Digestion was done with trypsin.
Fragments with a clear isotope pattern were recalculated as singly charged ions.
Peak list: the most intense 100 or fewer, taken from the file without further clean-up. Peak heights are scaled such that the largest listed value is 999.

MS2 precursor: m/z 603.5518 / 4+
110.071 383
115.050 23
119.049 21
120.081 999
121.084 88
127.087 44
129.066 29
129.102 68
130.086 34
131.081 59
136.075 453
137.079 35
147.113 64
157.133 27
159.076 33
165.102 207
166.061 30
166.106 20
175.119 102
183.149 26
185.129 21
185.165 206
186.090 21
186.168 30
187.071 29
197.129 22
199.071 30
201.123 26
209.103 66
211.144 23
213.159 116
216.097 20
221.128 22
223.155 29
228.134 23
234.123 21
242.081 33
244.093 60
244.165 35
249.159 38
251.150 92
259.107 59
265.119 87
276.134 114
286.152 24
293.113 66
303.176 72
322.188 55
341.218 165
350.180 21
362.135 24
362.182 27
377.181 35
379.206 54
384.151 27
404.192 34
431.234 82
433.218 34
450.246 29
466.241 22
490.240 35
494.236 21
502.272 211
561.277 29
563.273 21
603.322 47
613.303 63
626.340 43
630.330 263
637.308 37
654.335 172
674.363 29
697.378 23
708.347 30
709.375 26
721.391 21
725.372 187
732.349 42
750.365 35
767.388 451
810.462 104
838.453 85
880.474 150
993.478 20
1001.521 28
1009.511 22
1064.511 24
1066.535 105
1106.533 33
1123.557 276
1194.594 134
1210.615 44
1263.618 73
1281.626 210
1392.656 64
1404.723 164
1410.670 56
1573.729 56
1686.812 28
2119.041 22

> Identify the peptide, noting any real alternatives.
  FQQLHALYESAGGELHQAQQR (0.99)

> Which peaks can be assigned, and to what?
y1 +R	175.119
y2 +Q	303.176
y3 +Q	431.234
y4 +A	502.272
y5 +Q	630.330
y6 +H	767.388
y7 +L	880.474
y8 +E	1009.511
y9 +G	1066.535
y10 +G	1123.557
y11 +A	1194.594
y12 +S	1281.626
y13 +E	1410.670
y14 +Y	1573.729
y15 +L	1686.812
b2 +FQ	276.134
b3 +Q	404.192
b5 +LH	654.335
b6 +A	725.372
b7 +L	838.453
b8 +Y	1001.521
b17³⁺	637.308
y2-NH3	286.152
y5-NH3	613.303
y6-NH3	750.365
y10-NH3	1106.533
y12-H2O	1263.618
y13-H2O	1392.656
y19-NH3	2119.041
b2-NH3	259.107
b6-NH3	708.347
a5	626.340
a6	697.378
a7	810.462
int. GG	115.050
int. AG	129.066
int. SA-CO	131.081
int. AL-CO	157.133
int. SA	159.076
int. AL	185.129
int. GE	187.071
int. HA	209.103
int. SAG	216.097
int. LH-CO	223.155
int. GGE	244.093
int. LH	251.150
int. YE-CO	265.119
int. YE	293.113
int. LHA	322.188
int. QLH	379.206
int. QLHA	450.246
H immonium	110.071
F immonium	120.081
Y immonium	136.075
F immonium isotope	121.084
Y immonium isotope	137.079